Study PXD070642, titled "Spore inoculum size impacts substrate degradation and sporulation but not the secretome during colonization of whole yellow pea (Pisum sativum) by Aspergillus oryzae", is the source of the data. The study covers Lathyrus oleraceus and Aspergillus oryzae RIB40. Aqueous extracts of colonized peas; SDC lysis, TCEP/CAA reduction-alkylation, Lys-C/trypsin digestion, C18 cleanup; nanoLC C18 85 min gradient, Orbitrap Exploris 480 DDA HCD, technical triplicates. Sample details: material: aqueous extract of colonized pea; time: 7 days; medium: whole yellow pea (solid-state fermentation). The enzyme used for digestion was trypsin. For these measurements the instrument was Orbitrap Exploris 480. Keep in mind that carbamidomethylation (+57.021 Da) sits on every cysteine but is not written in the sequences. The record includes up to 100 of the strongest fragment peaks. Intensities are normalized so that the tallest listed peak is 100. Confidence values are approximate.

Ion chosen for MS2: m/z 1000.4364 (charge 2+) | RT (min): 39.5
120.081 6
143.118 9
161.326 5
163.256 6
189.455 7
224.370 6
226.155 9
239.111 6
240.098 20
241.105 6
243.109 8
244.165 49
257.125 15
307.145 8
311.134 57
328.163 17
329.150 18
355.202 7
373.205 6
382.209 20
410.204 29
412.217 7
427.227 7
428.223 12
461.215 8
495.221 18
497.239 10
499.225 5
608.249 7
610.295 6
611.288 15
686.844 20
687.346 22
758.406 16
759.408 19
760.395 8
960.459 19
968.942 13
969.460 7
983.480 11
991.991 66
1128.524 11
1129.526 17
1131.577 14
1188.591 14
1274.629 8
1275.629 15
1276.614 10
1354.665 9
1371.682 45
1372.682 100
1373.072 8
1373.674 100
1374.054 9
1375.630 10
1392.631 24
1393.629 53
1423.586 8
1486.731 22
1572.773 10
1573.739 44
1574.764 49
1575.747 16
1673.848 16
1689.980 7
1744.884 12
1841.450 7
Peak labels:
307.145,y2 +CK
495.221,y4 +ST
1392.631,y12
461.215,b4
608.249,b5 +M[Oxidation]
120.081,immonium F
Match: FANQM[Oxidation]PNGCQDLISTCK
Probability: 50%
Observed mass: 1998.858 Da